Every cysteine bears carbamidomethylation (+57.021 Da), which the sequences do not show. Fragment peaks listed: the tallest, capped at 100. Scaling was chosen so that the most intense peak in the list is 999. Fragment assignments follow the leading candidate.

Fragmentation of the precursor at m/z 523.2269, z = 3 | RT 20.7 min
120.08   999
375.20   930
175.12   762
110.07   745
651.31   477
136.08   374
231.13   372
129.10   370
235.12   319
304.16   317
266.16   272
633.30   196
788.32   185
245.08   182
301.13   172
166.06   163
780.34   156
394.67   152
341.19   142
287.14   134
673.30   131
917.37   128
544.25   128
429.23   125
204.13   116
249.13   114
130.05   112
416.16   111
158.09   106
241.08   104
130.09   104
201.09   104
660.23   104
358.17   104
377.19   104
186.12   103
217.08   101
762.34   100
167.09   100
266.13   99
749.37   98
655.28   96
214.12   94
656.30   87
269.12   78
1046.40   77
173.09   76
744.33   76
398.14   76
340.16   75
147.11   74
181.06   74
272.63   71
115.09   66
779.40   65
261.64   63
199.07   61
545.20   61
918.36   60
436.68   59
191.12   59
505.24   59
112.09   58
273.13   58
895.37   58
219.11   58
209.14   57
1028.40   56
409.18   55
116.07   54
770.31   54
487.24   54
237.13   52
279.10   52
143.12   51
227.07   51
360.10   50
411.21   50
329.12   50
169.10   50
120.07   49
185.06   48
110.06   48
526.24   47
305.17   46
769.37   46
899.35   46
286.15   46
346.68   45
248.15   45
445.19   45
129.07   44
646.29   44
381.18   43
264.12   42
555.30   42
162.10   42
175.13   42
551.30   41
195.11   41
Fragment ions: 110.07 -> imm(H), 112.09 -> imm(R-NH3), 120.08 -> imm(F), 136.08 -> imm(Y), 158.09 -> y_1-NH3, 173.09 -> int(AE-CO), 175.12 -> y_1, 191.12 -> int(FA-CO), 201.09 -> int(AE), 217.08 -> int(DE-CO), 219.11 -> int(FA), 227.07 -> int(DE-H2O), 245.08 -> int(DE), 248.15 -> b_2-H2O, 249.13 -> b_2-NH3, 261.64 -> y_4 2+, 264.12 -> b_4-NH3 2+, 266.16 -> b_2, 272.63 -> b_4 2+, 273.13 -> int(HY-CO), 279.10 -> int(YD), 286.15 -> y_2-H2O, 287.14 -> y_2-NH3, 301.13 -> int(HY), 304.16 -> y_2, 358.17 -> y_3-NH3, 360.10 -> int(DED), 375.20 -> y_3, 394.67 -> b_6 2+, 411.21 -> b_3-H2O, 416.16 -> int(HYD), 429.23 -> b_3, 505.24 -> y_4-NH3, 526.24 -> b_4-H2O, 544.25 -> b_4, 545.20 -> int(HYDE), 633.30 -> y_5-H2O, 651.31 -> y_5, 655.28 -> b_5-H2O, 673.30 -> b_5, 762.34 -> y_6-H2O, 770.31 -> b_6-H2O, 780.34 -> y_6, 788.32 -> b_6, 895.37 -> y_7, 899.35 -> b_7-H2O, 917.37 -> b_7, 1028.40 -> b_8-H2O, 1046.40 -> b_8
Plausible peptides:
* KHYDEDEEFAER, probability 99%
Mods: none; Cleavages seen: 10 of 11; Protein: Arginine--tRNA ligase (argS, Q8XCH2); Location: 198-209; Organism: Escherichia coli; Stretches of unproven order: K1-H2

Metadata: The analysed material came from Escherichia coli. Digestion enzyme: trypsin. The fragmentation method was HCD, and the measurements were made on Q Exactive.